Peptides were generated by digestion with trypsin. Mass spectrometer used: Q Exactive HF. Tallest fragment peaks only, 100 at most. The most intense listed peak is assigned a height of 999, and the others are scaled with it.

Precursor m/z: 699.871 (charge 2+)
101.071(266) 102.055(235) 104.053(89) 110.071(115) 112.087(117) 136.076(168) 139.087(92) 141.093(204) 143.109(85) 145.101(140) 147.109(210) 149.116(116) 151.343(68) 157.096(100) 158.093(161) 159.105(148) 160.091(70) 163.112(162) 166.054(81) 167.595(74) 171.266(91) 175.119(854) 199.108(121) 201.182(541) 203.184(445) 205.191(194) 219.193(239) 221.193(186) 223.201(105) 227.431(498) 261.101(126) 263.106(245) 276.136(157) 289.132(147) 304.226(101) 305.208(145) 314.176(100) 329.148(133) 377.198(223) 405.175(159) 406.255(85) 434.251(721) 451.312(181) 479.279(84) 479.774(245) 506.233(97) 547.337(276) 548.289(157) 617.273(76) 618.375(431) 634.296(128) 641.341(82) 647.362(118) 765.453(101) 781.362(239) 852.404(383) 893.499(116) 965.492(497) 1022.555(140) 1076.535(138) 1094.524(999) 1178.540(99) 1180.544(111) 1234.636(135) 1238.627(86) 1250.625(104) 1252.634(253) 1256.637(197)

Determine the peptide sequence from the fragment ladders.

The neutral mass is 1397.727 Da for the 2+ precursor at m/z 699.871.

Here is the y series, read from the C-terminus and starting from water plus a proton (19.018):
y1 175.119: +156.101 = R
y3 377.198: +202.079 = a gap that could be A + M, or T + T
y4 506.233: +129.035 = E
y5 634.296: +128.063 = Q
y6 781.362: +147.066 = F
y7 852.404: +71.042 = A
y8 965.492: +113.088 = L/I
Beyond the last y ion, up to the whole peptide (MH+): 433.24 = E with the terminal +304.21

Series: b; read from: N-terminus; start: a proton (1.007):
b1 434.251: +433.244 = E with the terminal +304.21
b2 547.337: +113.086 = L/I
b3 618.375: +71.038 = A
b4 765.453: +147.078 = F
b5 893.499: +128.046 = Q
b6 1022.555: +129.056 = E
From the last b ion up to MH+ less water: 358.17 = unidentified residues

Sequence with mass gaps: (itraq8)-ELAFQE[202.079 Da]R. Leu and Ile weigh the same, so both are written L.

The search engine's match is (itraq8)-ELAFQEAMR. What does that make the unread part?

- AM: calculated 202.078, observed 202.079
Its calculated mass is 1397.728 Da, and the precursor gives 1397.727.

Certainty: almost certain, 99%
Fragment assignments:
101.071  immonium Q
102.055  immonium E
104.053  immonium M
112.087  immonium R-NH3
158.093  y1-NH3
175.119  y1
289.132  y2-NH3
377.198  y3
405.175  internal FQE
406.255  a1
434.251  b1
506.233  y4
547.337  b2
617.273  y5-NH3
618.375  b3
634.296  y5
765.453  b4
781.362  y6
852.404  y7
893.499  b5
965.492  y8
1022.555  b6
1076.535  b7-NH3